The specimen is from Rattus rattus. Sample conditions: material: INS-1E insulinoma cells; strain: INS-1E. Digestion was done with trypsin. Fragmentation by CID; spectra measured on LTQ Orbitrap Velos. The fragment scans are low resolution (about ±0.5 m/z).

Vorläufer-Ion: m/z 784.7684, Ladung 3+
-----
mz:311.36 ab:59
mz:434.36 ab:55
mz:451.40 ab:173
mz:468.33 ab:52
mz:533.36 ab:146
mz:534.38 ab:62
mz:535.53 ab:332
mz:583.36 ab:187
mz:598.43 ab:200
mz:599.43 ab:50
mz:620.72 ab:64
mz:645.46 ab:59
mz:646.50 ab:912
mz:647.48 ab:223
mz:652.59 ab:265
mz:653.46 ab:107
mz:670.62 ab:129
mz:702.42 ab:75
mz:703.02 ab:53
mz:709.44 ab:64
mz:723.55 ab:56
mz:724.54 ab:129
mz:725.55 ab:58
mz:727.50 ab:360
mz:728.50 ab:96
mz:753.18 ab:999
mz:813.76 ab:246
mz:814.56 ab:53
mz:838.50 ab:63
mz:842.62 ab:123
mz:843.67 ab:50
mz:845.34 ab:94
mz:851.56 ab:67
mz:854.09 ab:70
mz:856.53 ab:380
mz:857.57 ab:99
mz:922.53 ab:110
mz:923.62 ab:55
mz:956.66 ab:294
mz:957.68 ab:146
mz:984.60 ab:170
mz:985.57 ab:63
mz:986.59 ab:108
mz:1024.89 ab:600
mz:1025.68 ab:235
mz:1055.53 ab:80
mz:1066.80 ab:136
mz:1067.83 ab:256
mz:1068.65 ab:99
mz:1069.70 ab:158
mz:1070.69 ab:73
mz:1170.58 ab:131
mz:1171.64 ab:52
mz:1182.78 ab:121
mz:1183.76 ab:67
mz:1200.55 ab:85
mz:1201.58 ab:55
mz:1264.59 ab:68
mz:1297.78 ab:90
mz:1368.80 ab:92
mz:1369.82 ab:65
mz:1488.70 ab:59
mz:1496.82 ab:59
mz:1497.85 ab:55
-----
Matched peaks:
mz,ion
451.40,y1+
598.43,y2+
727.50,y3+
856.53,y4+
984.60,y5+
1055.53,y6+
1170.58,y7+
854.09,y12++
434.36,b1+
533.36,b2+
646.50,b3+
842.62,b5+
956.66,b6+
1069.70,b7+
535.53,b7++
1182.78,b8+
1297.78,b9+
1368.80,b10+
1496.82,b11+
813.76,b12++
709.44,y3-H2O+
838.50,y4-H2O+
534.38,b2+ 13C
599.43,y2+ 13C
647.48,b3+ 13C
728.50,y3+ 13C
843.67,b5+ 13C
857.57,y4+ 13C
957.68,b6+ 13C
985.57,y5+ 13C
1070.69,b7+ 13C
1171.64,y7+ 13C
1183.76,b8+ 13C
1369.82,b10+ 13C
1497.85,b11+ 13C
Potential peptides:
#1 (+304.21)-EVIPVNILDAQEEM(+15.99)K(+304.21)	firm
Modifications: an iTRAQ 8-plex tag on the N-terminus, oxidation on M14 and an iTRAQ 8-plex tag on K15
Precursor error: -1.4 ppm
Matched intensity: 55%
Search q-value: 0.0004
Neutral mass: 2351.283 Da
Residues the ladder does not order: P4-V5